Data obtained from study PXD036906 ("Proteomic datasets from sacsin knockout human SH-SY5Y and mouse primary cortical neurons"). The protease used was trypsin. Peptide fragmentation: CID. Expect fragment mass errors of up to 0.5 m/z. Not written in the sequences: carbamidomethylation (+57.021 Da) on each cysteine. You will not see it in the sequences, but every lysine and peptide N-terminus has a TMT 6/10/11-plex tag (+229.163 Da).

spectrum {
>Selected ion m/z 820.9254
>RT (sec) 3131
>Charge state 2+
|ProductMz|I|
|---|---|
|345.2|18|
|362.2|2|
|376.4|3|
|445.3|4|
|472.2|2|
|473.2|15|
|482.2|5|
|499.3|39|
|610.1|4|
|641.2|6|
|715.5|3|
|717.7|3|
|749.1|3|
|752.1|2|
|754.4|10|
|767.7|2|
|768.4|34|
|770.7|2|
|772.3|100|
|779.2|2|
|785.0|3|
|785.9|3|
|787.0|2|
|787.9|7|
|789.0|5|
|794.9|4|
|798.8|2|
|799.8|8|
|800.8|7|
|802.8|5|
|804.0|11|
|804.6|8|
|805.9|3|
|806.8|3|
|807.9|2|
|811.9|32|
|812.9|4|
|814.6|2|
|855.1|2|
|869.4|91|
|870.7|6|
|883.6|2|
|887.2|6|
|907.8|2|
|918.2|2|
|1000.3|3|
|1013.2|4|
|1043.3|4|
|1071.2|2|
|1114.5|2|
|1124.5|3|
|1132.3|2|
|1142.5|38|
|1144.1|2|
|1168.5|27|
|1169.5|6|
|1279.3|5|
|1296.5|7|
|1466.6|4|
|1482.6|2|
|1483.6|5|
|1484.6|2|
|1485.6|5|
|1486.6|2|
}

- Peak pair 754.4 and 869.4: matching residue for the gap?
  The residue mass of aspartate (D) is 115.0, which matches the gap of 115.0.

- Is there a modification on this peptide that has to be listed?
  Negative.

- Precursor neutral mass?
  Neutral mass: 1639.836 Da; formula: (m/z − 1.00728) × 2.

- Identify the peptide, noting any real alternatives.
  DQPALDGSEPQVR
Reliability: 0.99

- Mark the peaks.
  b1: 345.2
a2: 445.3
b2: 473.2
y4-NH3: 482.2
y4: 499.3
b4: 641.2
y6: 715.5
b5: 754.4
y7: 772.3
prec-H2O 2+: 811.9
b6: 869.4
b9-H2O: 1124.5
b9: 1142.5
y11: 1168.5
y11 13C: 1169.5
y12: 1296.5
b12: 1466.6

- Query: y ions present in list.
  y4, y6, y7, y11 and y12.

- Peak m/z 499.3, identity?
  m/z 499.3 is labelled y4, which refers to the last 4 residues (PQVR), charge 1+.